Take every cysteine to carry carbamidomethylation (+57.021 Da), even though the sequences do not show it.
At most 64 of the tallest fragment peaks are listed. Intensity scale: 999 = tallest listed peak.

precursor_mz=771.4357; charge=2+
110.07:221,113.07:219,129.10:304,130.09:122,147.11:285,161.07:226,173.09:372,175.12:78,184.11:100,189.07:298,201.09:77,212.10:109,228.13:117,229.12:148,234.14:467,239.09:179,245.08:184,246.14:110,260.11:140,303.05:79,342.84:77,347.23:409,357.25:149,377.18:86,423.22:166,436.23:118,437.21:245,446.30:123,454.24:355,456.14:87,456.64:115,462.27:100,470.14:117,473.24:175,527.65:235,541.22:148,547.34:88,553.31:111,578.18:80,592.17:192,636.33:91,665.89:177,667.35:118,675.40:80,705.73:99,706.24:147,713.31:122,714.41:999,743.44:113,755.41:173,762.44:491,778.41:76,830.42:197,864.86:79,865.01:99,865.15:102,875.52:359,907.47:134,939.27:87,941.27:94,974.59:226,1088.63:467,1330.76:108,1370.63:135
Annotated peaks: {"y1": 147.11, "y2": 234.14, "y3": 347.23, "y4": 446.30, "y5": 547.34, "y6": 675.40, "y7": 762.44, "y8": 875.52, "y9": 974.59, "y10": 1088.63, "y11": 1330.76, "y11^2": 665.89, "y12^2": 714.41, "b2": 212.10, "b3": 454.24, "b5": 667.35, "y1-18": 129.10, "y1-17": 130.09, "b3-18": 436.23, "b3-17": 437.21, "a2": 184.11, "int. PK[GG]NV": 553.31}
Proposed sequence: NPK[GG]NVLSQTVLSK (0.99)
Calculated mass: 1540.8573 Da; Precursor error: -0.3 ppm; Share of listed intensity explained: 50%; Cleavages seen: 12 of 12; Organism: Phaffia rhodozyma; Observed mass: 1540.857 Da; Stretches of unproven order: none

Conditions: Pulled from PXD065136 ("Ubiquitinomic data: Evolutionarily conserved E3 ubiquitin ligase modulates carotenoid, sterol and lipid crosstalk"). The analysed material came from Phaffia rhodozyma. Experimental condition: strain: CBS 6938; genotype: wild type; material: cells; time: 12 h culture; extract: K-ε-GG ubiquitin remnant peptide enrichment. Peptides were produced with trypsin as the protease. Fragmentation: HCD; instrument: Q Exactive HF-X.